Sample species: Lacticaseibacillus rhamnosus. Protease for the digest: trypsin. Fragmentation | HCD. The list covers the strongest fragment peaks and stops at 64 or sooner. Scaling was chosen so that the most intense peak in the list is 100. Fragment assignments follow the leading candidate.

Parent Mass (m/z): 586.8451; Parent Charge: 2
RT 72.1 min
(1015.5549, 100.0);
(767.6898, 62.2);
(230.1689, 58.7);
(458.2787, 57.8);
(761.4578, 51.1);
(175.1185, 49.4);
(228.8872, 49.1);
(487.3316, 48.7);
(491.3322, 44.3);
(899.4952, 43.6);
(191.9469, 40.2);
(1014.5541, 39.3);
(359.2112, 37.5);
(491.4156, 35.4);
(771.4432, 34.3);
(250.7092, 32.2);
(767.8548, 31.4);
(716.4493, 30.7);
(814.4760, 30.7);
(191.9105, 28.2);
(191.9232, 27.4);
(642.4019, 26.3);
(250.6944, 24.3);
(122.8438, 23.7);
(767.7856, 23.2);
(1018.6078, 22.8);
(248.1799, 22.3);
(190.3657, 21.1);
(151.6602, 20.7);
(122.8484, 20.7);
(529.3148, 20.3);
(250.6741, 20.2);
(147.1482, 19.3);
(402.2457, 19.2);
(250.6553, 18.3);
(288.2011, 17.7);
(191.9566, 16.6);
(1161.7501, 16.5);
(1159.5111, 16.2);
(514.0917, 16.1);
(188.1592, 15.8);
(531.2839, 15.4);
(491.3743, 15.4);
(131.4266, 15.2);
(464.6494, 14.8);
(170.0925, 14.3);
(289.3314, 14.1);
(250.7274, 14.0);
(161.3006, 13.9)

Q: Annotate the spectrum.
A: 175.1185 y1 | 402.2457 y3 | 531.2839 y4 | 814.4760 y7 | 359.2112 b1 | 529.3148 b3 | 642.4019 b4 | 771.4432 b5 | 899.4952 b6 | 230.1689 whole tag

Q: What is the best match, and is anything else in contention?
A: [TMT6plex]-ELGIEQVR (99%)